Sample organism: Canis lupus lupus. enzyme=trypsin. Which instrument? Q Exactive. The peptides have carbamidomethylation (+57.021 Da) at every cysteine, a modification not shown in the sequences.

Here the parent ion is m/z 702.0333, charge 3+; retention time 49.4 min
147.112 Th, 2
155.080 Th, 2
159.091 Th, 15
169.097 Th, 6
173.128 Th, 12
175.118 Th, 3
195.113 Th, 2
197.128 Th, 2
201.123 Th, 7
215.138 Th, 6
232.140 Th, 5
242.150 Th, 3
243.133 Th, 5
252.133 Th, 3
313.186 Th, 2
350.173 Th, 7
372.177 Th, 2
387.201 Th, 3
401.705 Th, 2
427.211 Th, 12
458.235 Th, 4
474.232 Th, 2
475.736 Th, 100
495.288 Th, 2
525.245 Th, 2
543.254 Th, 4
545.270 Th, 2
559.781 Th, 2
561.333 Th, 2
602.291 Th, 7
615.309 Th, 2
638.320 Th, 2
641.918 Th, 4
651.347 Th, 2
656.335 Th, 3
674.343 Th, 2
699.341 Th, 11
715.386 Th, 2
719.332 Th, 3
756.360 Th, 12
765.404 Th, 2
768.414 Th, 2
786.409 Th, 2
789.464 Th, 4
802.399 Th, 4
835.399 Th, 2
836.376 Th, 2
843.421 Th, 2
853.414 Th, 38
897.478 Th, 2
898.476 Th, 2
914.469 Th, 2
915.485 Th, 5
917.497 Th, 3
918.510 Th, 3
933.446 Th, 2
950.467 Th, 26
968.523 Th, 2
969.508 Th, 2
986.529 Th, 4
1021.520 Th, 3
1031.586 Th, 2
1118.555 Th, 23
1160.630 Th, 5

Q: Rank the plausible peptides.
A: SLWSSLQLAPAPPGPGSPEGR
Conf.: very strong
Other contenders: n/a

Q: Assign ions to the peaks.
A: 475.736 (y10++), 853.414 (y9), 950.467 (y10), 1118.555 (y12), 159.091 (W immonium), 427.211 (y9++), 173.128 (a2), 756.360 (y8), 699.341 (y7), 201.123 (b2), 602.291 (y6), 350.173 (y7++), 169.097 (int(AP)), 232.140 (y2), 915.485 (b8), 458.235 (y4), 986.529 (b9), 543.254 (b5-H2O), 802.399 (b7), 175.118 (y1), 656.335 (b6-H2O), 387.201 (b3), 252.133 (int(PPG)), 242.150 (int(LQ)), 969.508 (b9-NH3), 545.270 (y5), 933.446 (y10-NH3), 897.478 (b8-H2O), 674.343 (b6), 195.113 (int(PP)), 836.376 (y9-NH3), 474.232 (b4), 968.523 (b9-H2O), 559.781 (y12++), 313.186 (int(QLA)), 835.399 (y9-H2O), 155.080 (int(PG))

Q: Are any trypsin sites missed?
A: None present.

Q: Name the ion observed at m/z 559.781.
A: The peak at m/z 559.781 is assigned to y12++, which represents the last 12 residues (PAPPGPGSPEGR), charge 2+.

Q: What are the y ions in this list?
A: y1, y2, y4, y5, y6, y7, y8, y9, y10 and y12.

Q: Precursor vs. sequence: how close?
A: Calculated m/z 702.0322 implies an error of +1.5 ppm.